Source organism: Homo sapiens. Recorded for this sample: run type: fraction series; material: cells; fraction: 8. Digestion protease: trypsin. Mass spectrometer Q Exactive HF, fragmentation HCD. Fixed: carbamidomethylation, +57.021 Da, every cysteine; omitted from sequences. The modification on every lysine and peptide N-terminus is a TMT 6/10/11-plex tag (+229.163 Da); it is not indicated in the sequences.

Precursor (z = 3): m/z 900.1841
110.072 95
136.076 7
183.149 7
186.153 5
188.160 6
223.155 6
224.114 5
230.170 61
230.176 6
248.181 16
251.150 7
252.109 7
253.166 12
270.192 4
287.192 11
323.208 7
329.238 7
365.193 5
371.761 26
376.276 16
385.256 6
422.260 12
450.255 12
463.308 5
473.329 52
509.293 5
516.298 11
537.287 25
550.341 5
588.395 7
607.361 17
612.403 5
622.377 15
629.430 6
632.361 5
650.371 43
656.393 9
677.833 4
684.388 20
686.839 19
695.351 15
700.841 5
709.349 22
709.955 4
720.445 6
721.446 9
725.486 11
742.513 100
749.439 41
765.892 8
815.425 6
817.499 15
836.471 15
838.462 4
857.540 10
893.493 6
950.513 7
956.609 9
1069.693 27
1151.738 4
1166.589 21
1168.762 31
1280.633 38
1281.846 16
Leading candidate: GYSLVSGGTDNHLVLVDLRPK
Confidence: firm, 99%
Modifications: only the fixed ones
Chemical formula: C115[13C]8H202N30[15N]2O35
Theoretical neutral mass: 2697.5219 Da
Intensity explained: 80%
Bonds covered: 19 of 20
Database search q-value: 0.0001
Protein's organism: Homo sapiens
Observed mass: 2697.530 Da
Order not fixed by the main ion series: T9-D10
Ions assigned: y1+ (376.276); y2+ (473.329); y3+ (629.430); y4+ (742.513); y4++ (371.761); y5+ (857.540); y6+ (956.609); y7+ (1069.693); y8+ (1168.762); y9+ (1281.846); y10++ (709.955); b1+ (287.192); b2+ (450.255); b3+ (537.287); b4+ (650.371); b5+ (749.439); b6+ (836.471); b7+ (893.493); b8+ (950.513); b10+ (1166.589); b11+ (1280.633); b12++ (709.349); b13++ (765.892); b14++ (815.425); y3-NH3+ (612.403); y4-NH3+ (725.486); y8-NH3+ (1151.738); b4-H2O+ (632.361); b12-NH3++ (700.841); a2+ (422.260); a3+ (509.293); a4+ (622.377); a5+ (721.446); internal-HL-CO (223.155); internal-NH-CO (224.114); internal-HL (251.150); internal-NH (252.109); internal-LR (270.192); internal-NHL (365.193); immonium H (110.072); immonium Y (136.076); intact tag (230.170)